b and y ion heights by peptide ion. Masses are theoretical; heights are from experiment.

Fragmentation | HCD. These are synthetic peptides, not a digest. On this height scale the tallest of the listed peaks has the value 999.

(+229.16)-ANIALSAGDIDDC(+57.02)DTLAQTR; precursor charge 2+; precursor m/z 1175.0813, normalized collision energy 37
175.119:200 y1,
276.167:60 y2,
301.207:390 b1,
404.225:70 y3,
415.250:929 b2,
475.262:100 y4,
528.334:639 b3,
588.346:90 y5,
599.371:999 b4,
689.394:779 y6,
712.456:549 b5,
799.488:280 b6,
804.421:60 y7,
870.525:90 b7,
927.546:40 b8,
964.452:509 y8,
1042.573:210 b9,
1079.479:320 y9,
1155.657:50 b10,
1194.505:60 y10,
1270.684:60 b11,
1307.590:200 y11,
1385.711:50 b12,
1422.617:20 y12,
1479.638:60 y13,
1550.675:30 y14,
1637.707:80 y15,
1750.791:50 y16,
1821.828:30 y17

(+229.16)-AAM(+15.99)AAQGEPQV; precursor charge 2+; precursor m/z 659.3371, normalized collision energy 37
246.145:180 y2,
301.207:80 b1,
343.198:999 y3,
372.244:130 b2,
519.280:170 b3,
590.317:320 b4,
661.354:270 b5,
789.413:160 b6,
846.434:160 b7,
975.477:410 b8

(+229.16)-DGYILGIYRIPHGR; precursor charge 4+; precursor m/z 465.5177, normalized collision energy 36
175.119:140 y1,
232.140:50 y2,
345.197:50 b1,
369.199:30 y3,
402.219:310 b2,
449.754:120 y7++,
466.252:230 y4,
506.296:90 y8++,
534.807:999 y9++,
565.282:929 b3,
579.336:90 y5,
591.349:589 y10++,
640.864:20 b9++,
647.891:30 y11++,
678.366:350 b4,
791.450:20 b5,
848.472:30 b6

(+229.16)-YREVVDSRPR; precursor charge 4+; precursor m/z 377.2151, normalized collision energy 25
175.119:30 y1,
258.156:999 y4++,
272.172:50 y2,
339.692:20 b3++,
365.204:10 y6++,
389.226:10 b4++,
412.230:10 b8+++,
414.738:10 y7++,
438.761:20 b5++,
496.274:759 b6++